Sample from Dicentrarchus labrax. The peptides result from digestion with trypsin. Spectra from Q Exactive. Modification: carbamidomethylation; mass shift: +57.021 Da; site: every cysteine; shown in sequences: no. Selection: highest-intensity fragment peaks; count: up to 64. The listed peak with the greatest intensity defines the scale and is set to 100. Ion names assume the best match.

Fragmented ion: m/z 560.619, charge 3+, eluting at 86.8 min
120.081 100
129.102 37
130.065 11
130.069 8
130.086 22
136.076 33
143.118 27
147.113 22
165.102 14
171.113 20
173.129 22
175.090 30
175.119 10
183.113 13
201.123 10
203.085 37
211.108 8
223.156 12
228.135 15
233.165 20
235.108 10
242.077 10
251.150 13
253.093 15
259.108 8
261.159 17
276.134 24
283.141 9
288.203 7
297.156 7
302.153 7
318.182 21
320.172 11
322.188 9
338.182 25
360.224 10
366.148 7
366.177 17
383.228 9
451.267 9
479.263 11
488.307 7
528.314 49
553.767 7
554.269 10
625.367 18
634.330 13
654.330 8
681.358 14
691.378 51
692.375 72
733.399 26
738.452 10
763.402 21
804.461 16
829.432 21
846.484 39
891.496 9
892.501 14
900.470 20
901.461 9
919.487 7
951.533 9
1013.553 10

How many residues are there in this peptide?
Number of residues: 15.

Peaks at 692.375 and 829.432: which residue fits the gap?
The separation is 137.057, consistent with histidine (H) at residue mass 137.059.

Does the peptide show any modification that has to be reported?
No, none.

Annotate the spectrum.
136.076: imm Y
175.090: a2
175.119: y1
203.085: b2
302.153: b3
322.188: int(LAH)
366.148: int(AYM)
654.330: y11++
692.375: y6
829.432: y7
900.470: y8
1013.553: y9

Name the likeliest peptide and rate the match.
MAVAYMLAHPYGVTR
Probability correct: 0.99
Probably co-isolated: LNSLMSLVNK (2+), giving y1 147.113, b2 228.135, y3 360.224, y6 691.378, y7 804.461, y8 891.496